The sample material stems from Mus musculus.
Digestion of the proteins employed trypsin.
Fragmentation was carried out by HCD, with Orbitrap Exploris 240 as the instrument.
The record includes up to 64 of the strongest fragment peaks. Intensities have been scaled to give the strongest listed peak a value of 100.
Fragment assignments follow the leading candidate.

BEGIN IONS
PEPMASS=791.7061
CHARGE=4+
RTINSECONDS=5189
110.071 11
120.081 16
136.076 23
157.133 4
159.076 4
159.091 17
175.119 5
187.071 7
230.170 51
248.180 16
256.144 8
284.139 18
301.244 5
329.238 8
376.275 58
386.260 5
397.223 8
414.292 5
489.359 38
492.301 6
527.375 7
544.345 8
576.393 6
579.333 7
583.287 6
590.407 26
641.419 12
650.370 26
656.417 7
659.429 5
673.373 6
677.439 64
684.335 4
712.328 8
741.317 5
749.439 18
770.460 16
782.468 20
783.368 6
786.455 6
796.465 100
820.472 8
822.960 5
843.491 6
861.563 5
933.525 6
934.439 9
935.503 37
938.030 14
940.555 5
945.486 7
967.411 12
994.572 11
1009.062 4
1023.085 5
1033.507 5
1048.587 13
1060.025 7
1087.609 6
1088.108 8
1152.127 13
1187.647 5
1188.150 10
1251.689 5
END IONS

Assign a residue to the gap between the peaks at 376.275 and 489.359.
Gap 113.084: leucine or isoleucine (L/I), residue mass 113.084.

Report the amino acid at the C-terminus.
K, lysine.

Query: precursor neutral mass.
3162.795 Da = 4 × (m/z − 1.00728).

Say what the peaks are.
immonium Y 136.076 | internal SA 159.076 | immonium W 159.091 | internal AD 187.071 | intact tag 230.170 | internal PW-CO 256.144 | internal PW 284.139 | a1 301.244 | b1 329.238 | y1 376.275 | internal PWL 397.223 | y2 489.359 | b2 492.301 | internal WK[+229.1629] 544.345 | b3 579.333 | internal PWLGE 583.287 | y3 590.407 | b4 650.370 | y4-H2O 659.429 | y4 677.439 | internal PWLGEE 712.328 | b5 749.439 | b10 2+ 796.465 | b6 820.472 | y6 861.563 | b7 935.503 | b12 2+ 938.030 | b13 2+ 994.572 | b14 2+ 1023.085 | b8 1048.587 | b15 2+ 1087.609 | b15 2+ M+1 1088.108 | b16 2+ 1152.127 | b17 2+ 1187.647 | b17 2+ M+1 1188.150

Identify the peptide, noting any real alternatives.
[+229.1629]-VYSAVADLWK[+229.1629]PWLGEEAISTLK[+229.1629], 99%

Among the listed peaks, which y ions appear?
y1, y2, y3, y4 and y6.

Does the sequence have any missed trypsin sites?
None.